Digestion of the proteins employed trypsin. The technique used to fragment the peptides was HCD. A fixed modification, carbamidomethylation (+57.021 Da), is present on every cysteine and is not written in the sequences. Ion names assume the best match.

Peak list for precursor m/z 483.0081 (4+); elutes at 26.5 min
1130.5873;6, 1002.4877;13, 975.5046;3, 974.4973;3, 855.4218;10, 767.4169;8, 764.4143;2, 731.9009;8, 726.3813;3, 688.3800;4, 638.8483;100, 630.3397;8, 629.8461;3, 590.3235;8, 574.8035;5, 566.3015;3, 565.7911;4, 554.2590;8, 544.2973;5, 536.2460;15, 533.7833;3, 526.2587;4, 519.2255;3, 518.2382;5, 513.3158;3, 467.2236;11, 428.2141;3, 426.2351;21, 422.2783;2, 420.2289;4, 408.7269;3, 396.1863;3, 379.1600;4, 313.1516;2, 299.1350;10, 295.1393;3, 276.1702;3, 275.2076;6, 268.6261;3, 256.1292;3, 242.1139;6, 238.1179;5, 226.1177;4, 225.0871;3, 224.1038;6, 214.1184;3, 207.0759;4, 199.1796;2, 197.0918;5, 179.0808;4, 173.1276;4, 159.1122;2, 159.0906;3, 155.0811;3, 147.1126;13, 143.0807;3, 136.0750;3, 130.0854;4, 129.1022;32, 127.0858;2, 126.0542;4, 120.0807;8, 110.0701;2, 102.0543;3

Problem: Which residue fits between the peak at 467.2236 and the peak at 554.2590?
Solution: Spacing 87.0354 -> serine (S), residue mass 87.0320.

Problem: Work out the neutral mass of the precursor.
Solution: First m/z − 1.00728, then × 4: 1928.003 Da.

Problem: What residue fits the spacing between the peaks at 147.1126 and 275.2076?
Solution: Gap of 128.0950 observed, consistent with residue mass 128.0950 for lysine (K).

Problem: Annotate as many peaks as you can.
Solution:
  102.0543 imm E
  120.0807 imm F
  127.0858 int(GP-CO)
  129.1022 y1-H2O
  130.0854 y1-NH3
  143.0807 a1
  147.1126 y1
  155.0811 int(GP)
  214.1184 a2
  224.1038 b2-H2O
  225.0871 b2-NH3
  226.1177 int(AGP)
  238.1179 int(PAS-H2O)
  242.1139 b2
  256.1292 int(PAS)
  275.2076 y2
  276.1702 int(FK)
  299.1350 b3
  313.1516 int(GPAS)
  379.1600 b4-NH3
  396.1863 b4
  422.2783 y3
  426.2351 y10 3+
  467.2236 b5
  526.2587 a6
  533.7833 y8 2+
  536.2460 b6-H2O
  544.2973 y14 3+
  554.2590 b6
  590.3235 y9 2+
  629.8461 y10-H2O 2+
  630.3397 y10-NH3 2+
  638.8483 y10 2+
  688.3800 y11 2+
  726.3813 int(PLRTEE)
  731.9009 y12 2+
  767.4169 y13 2+

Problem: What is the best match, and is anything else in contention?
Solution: (ac)-QAGPASVPLRTEEEFKK
Confidence: 99%